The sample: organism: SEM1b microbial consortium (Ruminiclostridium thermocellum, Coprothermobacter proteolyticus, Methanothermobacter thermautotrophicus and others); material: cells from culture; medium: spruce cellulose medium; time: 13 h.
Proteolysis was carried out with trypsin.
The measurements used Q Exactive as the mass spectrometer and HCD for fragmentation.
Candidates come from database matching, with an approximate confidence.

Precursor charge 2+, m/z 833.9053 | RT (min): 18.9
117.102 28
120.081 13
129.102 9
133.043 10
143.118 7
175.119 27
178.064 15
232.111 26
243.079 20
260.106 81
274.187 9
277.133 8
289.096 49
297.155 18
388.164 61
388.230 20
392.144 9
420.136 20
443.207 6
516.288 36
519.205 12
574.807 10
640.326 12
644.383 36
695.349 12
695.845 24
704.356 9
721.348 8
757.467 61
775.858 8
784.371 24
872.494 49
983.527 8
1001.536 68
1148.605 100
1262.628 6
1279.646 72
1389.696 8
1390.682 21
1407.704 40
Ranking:
1) VC[+57.0215]QMFEDLKQNVR | 99%
Mods: carbamidomethylation on C2
Calculated monoisotopic mass: 1665.7967 Da
Share of listed intensity explained: 89%
Protein: Citrate synthase (Cthe_3027, A3DJU4)
Location: 289-301
Observed mass: 1665.796 Da
Fragment annotation: 120.081 is imm F, 133.043 is imm C(cam), 175.119 is y1, 232.111 is a2, 260.106 is b2, 274.187 is y2, 289.096 is int C[+57.0215]Q, 388.164 is b3, 388.230 is y3, 392.144 is int FED, 420.136 is int C[+57.0215]QM, 516.288 is y4, 519.205 is b4, 574.807 is y9 2+, 640.326 is y10 2+, 644.383 is y5, 695.349 is y11-H2O 2+, 695.845 is y11-NH3 2+, 704.356 is y11 2+, 757.467 is y6, 775.858 is y12-NH3 2+, 784.371 is y12 2+, 872.494 is y7, 983.527 is y8-H2O, 1001.536 is y8, 1148.605 is y9, 1262.628 is y10-NH3, 1279.646 is y10, 1389.696 is y11-H2O, 1390.682 is y11-NH3, 1407.704 is y11